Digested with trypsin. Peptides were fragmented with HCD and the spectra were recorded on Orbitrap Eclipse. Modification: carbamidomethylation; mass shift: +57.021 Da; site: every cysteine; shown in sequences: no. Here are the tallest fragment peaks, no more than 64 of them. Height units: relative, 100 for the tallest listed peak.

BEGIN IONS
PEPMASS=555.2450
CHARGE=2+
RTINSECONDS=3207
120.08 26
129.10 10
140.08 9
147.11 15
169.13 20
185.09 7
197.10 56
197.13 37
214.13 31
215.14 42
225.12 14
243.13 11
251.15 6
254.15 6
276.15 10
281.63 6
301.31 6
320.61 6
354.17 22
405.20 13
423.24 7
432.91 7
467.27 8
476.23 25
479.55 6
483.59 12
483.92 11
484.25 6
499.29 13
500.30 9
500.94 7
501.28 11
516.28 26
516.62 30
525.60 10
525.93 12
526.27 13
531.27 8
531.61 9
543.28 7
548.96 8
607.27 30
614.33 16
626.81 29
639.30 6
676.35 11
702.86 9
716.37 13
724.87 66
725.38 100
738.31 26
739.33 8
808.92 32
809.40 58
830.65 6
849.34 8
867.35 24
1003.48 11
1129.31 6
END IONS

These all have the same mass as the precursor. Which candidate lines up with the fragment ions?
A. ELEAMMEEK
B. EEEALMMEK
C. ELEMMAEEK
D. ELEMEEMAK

C: ELEMMAEEK. Per candidate, the matched b and y ions number 6 for A, 2 for B, 8 for C and 5 for D.

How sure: 0.99
Fragment annotation:
  215.14 a2
  607.27 y5
  738.31 y6
  476.23 y4
  867.35 y7
  354.17 b3-H2O
  147.11 y1
  225.12 b2-H2O
  405.20 y3
  243.13 b2
  276.15 y2
  129.10 y1-H2O
  849.34 y7-H2O